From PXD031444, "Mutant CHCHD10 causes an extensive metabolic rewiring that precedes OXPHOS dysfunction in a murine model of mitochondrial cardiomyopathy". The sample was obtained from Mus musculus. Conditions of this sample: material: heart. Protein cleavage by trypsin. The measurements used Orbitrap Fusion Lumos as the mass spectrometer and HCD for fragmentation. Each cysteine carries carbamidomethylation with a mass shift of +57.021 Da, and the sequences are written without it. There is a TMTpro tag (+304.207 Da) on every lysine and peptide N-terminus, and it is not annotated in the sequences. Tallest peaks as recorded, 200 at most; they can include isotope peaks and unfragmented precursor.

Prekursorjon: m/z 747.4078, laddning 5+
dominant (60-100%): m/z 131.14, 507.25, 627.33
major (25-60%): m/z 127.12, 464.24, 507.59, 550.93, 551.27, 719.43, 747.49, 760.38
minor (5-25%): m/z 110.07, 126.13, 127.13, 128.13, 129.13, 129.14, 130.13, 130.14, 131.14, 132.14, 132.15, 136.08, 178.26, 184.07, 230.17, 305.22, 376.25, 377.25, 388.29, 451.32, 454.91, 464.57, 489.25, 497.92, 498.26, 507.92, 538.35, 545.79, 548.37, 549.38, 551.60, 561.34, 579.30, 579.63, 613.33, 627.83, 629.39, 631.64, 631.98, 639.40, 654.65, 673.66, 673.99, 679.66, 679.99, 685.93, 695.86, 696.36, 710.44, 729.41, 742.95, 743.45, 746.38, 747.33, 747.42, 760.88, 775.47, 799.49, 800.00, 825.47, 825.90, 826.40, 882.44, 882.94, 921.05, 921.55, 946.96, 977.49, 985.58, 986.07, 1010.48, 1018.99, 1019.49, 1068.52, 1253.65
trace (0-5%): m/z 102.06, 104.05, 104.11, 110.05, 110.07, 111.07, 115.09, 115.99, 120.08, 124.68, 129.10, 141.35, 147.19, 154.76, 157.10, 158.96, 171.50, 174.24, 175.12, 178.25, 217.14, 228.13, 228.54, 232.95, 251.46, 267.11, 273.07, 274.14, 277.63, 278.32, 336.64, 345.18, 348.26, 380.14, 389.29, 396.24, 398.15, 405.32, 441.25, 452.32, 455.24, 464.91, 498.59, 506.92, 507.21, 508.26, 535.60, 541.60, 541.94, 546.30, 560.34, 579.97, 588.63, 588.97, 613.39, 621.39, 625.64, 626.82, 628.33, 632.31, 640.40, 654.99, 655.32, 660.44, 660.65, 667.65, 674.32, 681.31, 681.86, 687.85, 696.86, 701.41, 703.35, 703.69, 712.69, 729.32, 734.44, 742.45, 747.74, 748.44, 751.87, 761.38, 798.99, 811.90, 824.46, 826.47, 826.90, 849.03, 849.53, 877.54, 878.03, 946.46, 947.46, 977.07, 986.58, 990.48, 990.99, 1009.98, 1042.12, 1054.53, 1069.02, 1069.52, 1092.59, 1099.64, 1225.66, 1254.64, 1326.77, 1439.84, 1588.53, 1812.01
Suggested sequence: TREGNDLYHEMIESGVINLKDATSK
ID confidence: high, 99%
Calculated monoisotopic mass: 3731.9974 Da; Intensity explained: 72%; Backbone bonds with an ion: 19 of 24; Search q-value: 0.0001; Protein's organism: Mus musculus
What each peak is: immonium E at 102.06, immonium M at 104.05, immonium H at 110.07, immonium H 13C at 111.07, reporter ion at 126.13, reporter ion at 127.12, reporter ion at 127.13, reporter ion at 128.13, int GV-CO at 129.10, reporter ion at 129.13, reporter ion at 129.14, reporter ion at 130.13, reporter ion at 130.14, reporter ion at 131.14, reporter ion at 131.14, reporter ion at 132.14, reporter ion at 132.15, immonium Y at 136.08, int GV at 157.10, int IN at 228.13, int HE at 267.11, whole tag at 305.22, int HEM-H2O at 380.14, int HEM at 398.15, y1 at 451.32, y1 13C at 452.32, b9+++ at 464.24, b9+++ 13C at 464.57, b9+++ 13C2 at 464.91, b6++ at 489.25, b10+++ at 507.25, b10+++ 13C at 507.59, b10+++ 13C2 at 507.92, y2 at 538.35, b7++ at 545.79, b7++ 13C at 546.30, b11+++ at 550.93, b11+++ 13C at 551.27, b11+++ 13C2 at 551.60, b12+++ at 588.63, b12+++ 13C at 588.97, y3-H2O at 621.39, b8++ at 627.33, b8++ 13C at 627.83, b8++ 13C2 at 628.33, y6++ at 629.39, b13+++ at 631.64, b13+++ 13C at 631.98, b13+++ 13C2 at 632.31, y3 at 639.40, y3 13C at 640.40, int NLK at 660.44, b14+++ at 660.65, b15+++ at 679.66, b15+++ 13C at 679.99, y7++ at 685.93, b9++ at 695.86, b9++ 13C at 696.36, b9++ 13C2 at 696.86, y4 at 710.44, b16+++ at 712.69, y8-NH3++ at 734.44, y8++ at 742.95, y8++ 13C at 743.45, b10-NH3++ at 751.87, b10++ at 760.38, b10++ 13C at 760.88, b10++ 13C2 at 761.38, int NLKD at 775.47, y9++ at 799.49, y9++ 13C at 800.00, y5 at 825.47, b11++ at 825.90, b11++ 13C at 826.40, y5 13C at 826.47, b11++ 13C2 at 826.90, y10++ at 849.03, y10++ 13C at 849.53, y11++ at 877.54, y11++ 13C at 878.03, b12++ at 882.44, b12++ 13C at 882.94, y12++ at 921.05, y12++ 13C at 921.55, b13++ at 946.96, b13++ 13C at 947.46, y13-NH3++ at 977.07, b6 at 977.49, y13++ at 985.58, y13++ 13C at 986.07, y13++ 13C2 at 986.58, b14++ at 990.48, b14++ 13C at 990.99, b15-H2O++ at 1009.98, b15-NH3++ at 1010.48, b15++ at 1018.99, b15++ 13C at 1019.49, y14++ at 1042.12, b16++ at 1068.52, b16++ 13C at 1069.02, b16++ 13C2 at 1069.52, a8 at 1225.66, b8 at 1253.65